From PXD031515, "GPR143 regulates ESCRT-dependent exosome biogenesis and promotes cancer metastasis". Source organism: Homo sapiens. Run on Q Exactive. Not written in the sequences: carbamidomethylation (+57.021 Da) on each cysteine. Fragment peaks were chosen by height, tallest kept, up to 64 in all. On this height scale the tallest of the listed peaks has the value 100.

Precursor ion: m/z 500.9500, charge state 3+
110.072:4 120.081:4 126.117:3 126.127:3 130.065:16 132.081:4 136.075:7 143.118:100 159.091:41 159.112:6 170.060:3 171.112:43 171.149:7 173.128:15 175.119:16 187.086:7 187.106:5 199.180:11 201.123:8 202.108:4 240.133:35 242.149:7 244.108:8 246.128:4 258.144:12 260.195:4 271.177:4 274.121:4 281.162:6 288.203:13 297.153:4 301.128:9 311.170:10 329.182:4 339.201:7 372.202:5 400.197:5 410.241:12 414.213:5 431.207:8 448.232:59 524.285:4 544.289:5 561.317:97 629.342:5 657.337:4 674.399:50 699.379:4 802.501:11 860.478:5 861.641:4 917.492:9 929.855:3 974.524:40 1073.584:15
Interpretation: AVASVVGGWLLCLR (confident)
Mods: only the fixed ones | Calculated monoisotopic mass: 1499.8283 Da | Mass error: -0.1 ppm | Protein: Dynein axonemal assembly factor 5 (DNAAF5, Q86Y56)
Fragment annotation: a2 = 143.118, Imm-W = 159.091, internal-SV-CO = 159.112, b2 = 171.112, y1 = 175.119, internal-SV = 187.106, internal-VAS-H2O = 240.133, b3 = 242.149, internal-GW = 244.108, internal-LC-CO = 246.128, internal-VAS = 258.144, y2-NH3 = 271.177, internal-LC = 274.121, y4++ = 281.162, y2 = 288.203, internal-GGW = 301.128, b4-H2O = 311.170, b4 = 329.182, internal-VGGW = 400.197, b5-H2O = 410.241, internal-GGWL = 414.213, y3-NH3 = 431.207, y3 = 448.232, y4-NH3 = 544.289, y4 = 561.317, y5 = 674.399, y6 = 860.478, y7 = 917.492, y8 = 974.524, y9 = 1073.584